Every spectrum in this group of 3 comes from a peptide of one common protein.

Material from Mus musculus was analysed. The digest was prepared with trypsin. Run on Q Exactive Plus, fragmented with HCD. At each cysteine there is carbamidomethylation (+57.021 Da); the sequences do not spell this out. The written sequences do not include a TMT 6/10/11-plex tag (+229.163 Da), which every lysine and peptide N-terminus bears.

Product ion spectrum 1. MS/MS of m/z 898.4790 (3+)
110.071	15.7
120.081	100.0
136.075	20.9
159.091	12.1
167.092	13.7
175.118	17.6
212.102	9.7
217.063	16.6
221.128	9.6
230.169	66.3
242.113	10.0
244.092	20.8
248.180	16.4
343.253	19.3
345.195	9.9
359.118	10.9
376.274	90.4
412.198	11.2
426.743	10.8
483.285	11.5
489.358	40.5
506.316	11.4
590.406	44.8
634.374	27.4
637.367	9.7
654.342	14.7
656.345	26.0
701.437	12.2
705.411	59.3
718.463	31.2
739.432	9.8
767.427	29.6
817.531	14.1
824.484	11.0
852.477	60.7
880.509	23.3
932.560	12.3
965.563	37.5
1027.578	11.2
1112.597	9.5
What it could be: {"IYQAFLM[Oxidation]SATFNEDVQTLK": "firm, 99%"}
Interpreted peaks: 376.274 = y1 | 489.358 = y2 | 590.406 = y3 | 718.463 = y4 | 817.531 = y5 | 932.560 = y6 | 343.253 = b1 | 506.316 = b2 | 634.374 = b3 | 705.411 = b4 | 852.477 = b5 | 965.563 = b6 | 1112.597 = b7 | 701.437 = y4-NH3 | 824.484 = a5 | 244.092 = int NE | 359.118 = int NED | 120.081 = imm(F) | 136.075 = imm(Y) | 230.169 = whole tag

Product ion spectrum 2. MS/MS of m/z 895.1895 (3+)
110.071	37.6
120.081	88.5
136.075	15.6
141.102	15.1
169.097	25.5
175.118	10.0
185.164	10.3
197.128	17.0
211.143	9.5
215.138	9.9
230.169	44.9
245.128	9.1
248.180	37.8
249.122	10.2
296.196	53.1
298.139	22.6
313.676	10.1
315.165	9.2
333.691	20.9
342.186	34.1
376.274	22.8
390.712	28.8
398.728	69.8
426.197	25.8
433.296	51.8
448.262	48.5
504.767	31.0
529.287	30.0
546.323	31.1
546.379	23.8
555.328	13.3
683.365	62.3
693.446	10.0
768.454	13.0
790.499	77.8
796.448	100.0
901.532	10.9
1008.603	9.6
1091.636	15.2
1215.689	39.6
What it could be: {"ANNPGIVLTFVLPAEQPFLGK": "firm, 99%"}
Interpreted peaks: 376.274 = y1 | 433.296 = y2 | 546.379 = y3 | 693.446 = y4 | 790.499 = y5 | 1215.689 = y9 | 529.287 = b3 | 683.365 = b5 | 796.448 = b6 | 1008.603 = b8 | 901.532 = y6-NH3 | 1091.636 = b9-H2O | 768.454 = a6 | 141.102 = int PA-CO | 169.097 = int PA | 197.128 = int LT-H2O | 211.143 = int LP | 215.138 = int LT | 245.128 = int PF | 249.122 = int TF | 298.139 = int PAE | 426.197 = int PAEQ | 120.081 = imm(F) | 230.169 = whole tag

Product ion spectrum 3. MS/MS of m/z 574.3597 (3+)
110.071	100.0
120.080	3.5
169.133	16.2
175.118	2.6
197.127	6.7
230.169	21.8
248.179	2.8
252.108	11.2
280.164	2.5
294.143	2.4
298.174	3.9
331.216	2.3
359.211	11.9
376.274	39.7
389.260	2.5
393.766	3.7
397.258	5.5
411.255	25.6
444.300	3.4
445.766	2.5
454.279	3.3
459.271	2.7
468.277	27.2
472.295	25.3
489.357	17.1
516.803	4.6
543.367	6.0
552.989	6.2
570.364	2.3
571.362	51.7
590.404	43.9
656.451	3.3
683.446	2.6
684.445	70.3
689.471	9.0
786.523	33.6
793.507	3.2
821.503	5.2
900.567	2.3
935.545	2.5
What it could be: {"ELVLHNPVTLK": "firm, 99%"}
Interpreted peaks: 376.274 = y1 | 489.357 = y2 | 590.404 = y3 | 689.471 = y4 | 786.523 = y5 | 393.766 = y5²⁺ | 900.567 = y6 | 359.211 = b1 | 472.295 = b2 | 571.362 = b3 | 684.445 = b4 | 821.503 = b5 | 411.255 = b5²⁺ | 935.545 = b6 | 468.277 = b6²⁺ | 516.803 = b7²⁺ | 454.279 = b2-H2O | 459.271 = b6-H2O²⁺ | 331.216 = a1 | 444.300 = a2 | 543.367 = a3 | 656.451 = a4 | 793.507 = a5 | 169.133 = int PV-CO | 197.127 = int PV | 252.108 = int HN | 280.164 = int PVT-H2O | 298.174 = int PVT | 110.071 = imm(H) | 230.169 = whole tag

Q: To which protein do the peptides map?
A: Probable ATP-dependent RNA helicase DDX56 (Ddx56, Q9D0R4).

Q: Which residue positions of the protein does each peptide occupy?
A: IYQAFLMSATFNEDVQTLK (190-208), ELVLHNPVTLK (209-219), ANNPGIVLTFVLPAEQPFLGK (379-399).

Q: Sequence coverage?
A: 9% coverage, from 51 of 546 residues.